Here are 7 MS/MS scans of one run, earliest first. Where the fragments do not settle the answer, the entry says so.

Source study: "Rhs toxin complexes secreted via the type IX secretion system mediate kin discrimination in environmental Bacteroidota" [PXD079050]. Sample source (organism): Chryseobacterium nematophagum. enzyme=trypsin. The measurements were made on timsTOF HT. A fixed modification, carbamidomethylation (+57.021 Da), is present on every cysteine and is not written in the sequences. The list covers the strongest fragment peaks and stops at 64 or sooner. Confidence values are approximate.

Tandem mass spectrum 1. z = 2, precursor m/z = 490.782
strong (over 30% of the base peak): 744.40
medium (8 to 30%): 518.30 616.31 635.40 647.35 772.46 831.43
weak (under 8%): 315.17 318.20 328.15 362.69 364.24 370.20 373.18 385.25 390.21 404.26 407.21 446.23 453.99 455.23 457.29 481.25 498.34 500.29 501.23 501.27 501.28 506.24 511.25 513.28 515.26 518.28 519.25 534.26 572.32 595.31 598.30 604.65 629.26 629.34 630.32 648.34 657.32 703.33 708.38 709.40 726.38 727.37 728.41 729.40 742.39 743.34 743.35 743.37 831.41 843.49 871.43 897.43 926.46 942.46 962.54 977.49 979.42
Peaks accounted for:
318.20  y5²⁺
328.15  b3-H2O
385.25  y3
498.34  y4
635.40  y5
709.40  b6
772.46  y6
843.49  y7
Possible identities:
  HAHHIIPR | 90%
Molecular formula: C44H69N17O9; Share of listed intensity explained: 14%
Looks chimeric with: FSPENTRK, charge 2, m/z 489.75; its peaks: y3 404.26, y4 518.30, y5 647.35, y6 744.40, y7 831.43

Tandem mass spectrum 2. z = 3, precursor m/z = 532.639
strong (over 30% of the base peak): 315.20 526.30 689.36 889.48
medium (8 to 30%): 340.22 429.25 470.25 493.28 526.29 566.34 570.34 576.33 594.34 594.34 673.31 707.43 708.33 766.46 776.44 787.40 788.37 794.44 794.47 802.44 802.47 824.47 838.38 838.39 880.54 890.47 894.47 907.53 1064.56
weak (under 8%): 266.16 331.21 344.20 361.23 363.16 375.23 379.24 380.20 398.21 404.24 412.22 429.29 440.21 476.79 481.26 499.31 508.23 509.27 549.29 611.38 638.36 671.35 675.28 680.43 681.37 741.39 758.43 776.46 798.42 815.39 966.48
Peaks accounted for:
315.20  y3
361.23  b3-H2O
379.24  b3
412.22  y4-NH3
429.25  y4
493.28  b4
509.27  y5-NH3
526.30  y5
566.34  a5
576.33  b5-H2O
594.34  b5
681.37  b12-NH3²⁺
689.36  y6
707.43  b6
766.46  a7
776.44  b7-H2O
794.44  b7
802.44  y7
889.48  y8
907.53  b8
Possible identities:
  IHKNTISIYPNPAK | 99%
Molecular formula: C73H118N20O20; Share of listed intensity explained: 56%; Protein match: T9SS C-terminal target domain-containing protein (D1632_13315, A0A3M7L9C6); Location: 798-811

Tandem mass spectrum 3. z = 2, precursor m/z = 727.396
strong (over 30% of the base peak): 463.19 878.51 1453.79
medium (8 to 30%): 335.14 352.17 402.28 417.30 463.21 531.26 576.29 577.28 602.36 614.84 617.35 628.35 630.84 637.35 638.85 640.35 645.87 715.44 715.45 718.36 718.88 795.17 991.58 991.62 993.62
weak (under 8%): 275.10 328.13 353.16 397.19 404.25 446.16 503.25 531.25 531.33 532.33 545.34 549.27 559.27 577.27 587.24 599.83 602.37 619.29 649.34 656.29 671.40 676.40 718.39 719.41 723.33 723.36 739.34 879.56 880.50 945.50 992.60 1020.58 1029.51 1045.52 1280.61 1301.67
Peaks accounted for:
335.14  b3
446.16  b4-NH3
463.19  b4
531.33  y4
576.29  b5
602.36  y5
617.35  y10²⁺
637.35  y11-NH3²⁺
640.35  b11²⁺
645.87  y11²⁺
715.45  y6
718.39  p-H2O²⁺
718.88  p-NH3²⁺
739.34  b6
878.51  y7
991.58  y8
1453.79  p
Possible identities:
  YGNQLYLADKIR | 99%
Molecular formula: C66H104N18O19; Share of listed intensity explained: 50%; Protein match: L-type lectin-like domain-containing protein (D1632_03300, A0A3M7LE36); Location: 692-703

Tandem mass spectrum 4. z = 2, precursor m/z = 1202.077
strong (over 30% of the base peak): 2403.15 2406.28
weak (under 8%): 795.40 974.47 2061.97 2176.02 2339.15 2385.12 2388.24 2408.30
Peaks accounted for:
795.40  b7
974.47  y16²⁺
2061.97  y17
2176.02  y18
2403.15  p
Possible identities:
  NINNPEIDTYM(ox)SSYIDELKK | 60%

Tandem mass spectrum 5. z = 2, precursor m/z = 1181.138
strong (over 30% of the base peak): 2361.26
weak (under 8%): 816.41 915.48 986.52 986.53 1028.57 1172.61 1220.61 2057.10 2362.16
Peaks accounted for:
816.41  b8
915.48  b9
986.52  y9
1028.57  b10
1172.61  p-NH3²⁺
1220.61  y11
2361.26  p
Possible identities:
  LAASEKSEVIISFPNSEGILEK | 60%

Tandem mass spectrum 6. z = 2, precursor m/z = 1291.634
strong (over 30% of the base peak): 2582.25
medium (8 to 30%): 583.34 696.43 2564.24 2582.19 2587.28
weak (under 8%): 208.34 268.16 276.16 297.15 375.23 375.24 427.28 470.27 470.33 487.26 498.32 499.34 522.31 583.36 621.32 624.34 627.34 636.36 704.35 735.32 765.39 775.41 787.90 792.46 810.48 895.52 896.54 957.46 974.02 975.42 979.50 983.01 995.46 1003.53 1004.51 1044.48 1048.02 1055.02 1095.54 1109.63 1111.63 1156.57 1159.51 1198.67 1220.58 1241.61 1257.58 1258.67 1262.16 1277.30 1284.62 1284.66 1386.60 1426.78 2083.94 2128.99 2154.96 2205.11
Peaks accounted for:
375.24  y3
522.31  y4
583.34  b6
636.36  y5
696.43  b7
765.39  y6
792.46  b8-H2O
810.48  b8
979.50  b10-NH3
995.46  y8
1109.63  b11
1257.58  y10
1386.60  y11
Possible identities:
  LLLDGALNGEISEVYDDENFVTR | 99%
Molecular formula: C113H176N28O41; Share of listed intensity explained: 17%; Protein match: Gliding motility protein GldN (gldN, A0A3M7LAE5); Location: 102-124

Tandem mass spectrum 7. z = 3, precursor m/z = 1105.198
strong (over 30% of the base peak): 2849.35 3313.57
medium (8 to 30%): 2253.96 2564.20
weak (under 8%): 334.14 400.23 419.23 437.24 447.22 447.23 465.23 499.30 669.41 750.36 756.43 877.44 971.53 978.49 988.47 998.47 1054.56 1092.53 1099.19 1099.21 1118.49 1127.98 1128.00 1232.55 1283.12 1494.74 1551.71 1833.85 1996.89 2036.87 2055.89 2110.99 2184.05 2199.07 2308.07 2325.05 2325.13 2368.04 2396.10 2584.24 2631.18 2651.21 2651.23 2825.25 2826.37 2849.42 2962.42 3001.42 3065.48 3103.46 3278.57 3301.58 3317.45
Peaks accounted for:
334.14  b3-H2O
437.24  a4
447.22  b4-H2O
465.23  b4
750.36  b7
1099.19  p-H2O³⁺
2564.20  y23
2651.23  y24
2849.35  y26
2962.42  y27
3313.57  p
Possible identities:
  YSTLPTSPCGTFTYGQVEDYTINIASSGKR | 60%